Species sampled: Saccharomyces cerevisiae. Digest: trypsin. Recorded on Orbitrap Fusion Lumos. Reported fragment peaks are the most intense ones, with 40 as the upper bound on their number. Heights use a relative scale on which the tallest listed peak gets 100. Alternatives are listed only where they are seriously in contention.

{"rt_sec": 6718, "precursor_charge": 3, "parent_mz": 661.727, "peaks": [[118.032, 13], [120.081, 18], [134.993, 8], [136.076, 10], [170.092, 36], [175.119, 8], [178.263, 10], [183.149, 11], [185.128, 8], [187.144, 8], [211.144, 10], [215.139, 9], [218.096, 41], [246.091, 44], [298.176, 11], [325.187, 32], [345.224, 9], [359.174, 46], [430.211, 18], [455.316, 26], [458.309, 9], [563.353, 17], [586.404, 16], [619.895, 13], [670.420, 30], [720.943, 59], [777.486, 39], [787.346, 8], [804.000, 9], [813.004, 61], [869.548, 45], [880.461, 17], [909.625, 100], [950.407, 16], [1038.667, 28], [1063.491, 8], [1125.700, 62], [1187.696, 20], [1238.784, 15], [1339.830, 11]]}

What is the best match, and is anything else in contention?
NMLALTTLSEPLIKIGIR - 99%

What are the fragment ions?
[(175.119, "y1+"), (183.149, "int(PL-CO)"), (185.128, "int(LA)"), (187.144, "int(LT-CO)"), (211.144, "int(PL)"), (215.139, "int(LT)"), (218.096, "a2+"), (246.091, "b2+"), (345.224, "y3+"), (359.174, "b3+"), (430.211, "b4+"), (455.316, "y8++"), (458.309, "y4+"), (563.353, "y10++"), (586.404, "y5+"), (619.895, "y11++"), (670.420, "y12++"), (720.943, "y13++"), (777.486, "y14++"), (804.000, "y15-H2O++"), (813.004, "y15++"), (869.548, "y16++"), (909.625, "y8+"), (1038.667, "y9+"), (1125.700, "y10+"), (1238.784, "y11+"), (1339.830, "y12+")]

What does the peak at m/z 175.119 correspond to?
m/z 175.119 is labelled y1+, which refers to the last residue (R), charge 1+.

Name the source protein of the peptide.
Condensin complex subunit 3 (YCG1, Q06680), residues 449 to 466.

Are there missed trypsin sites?
1 left uncut: after K14.

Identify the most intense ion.
Ion: y8+. m/z: 909.625. Corresponds to the last 8 residues (PLIKIGIR), charge 1+.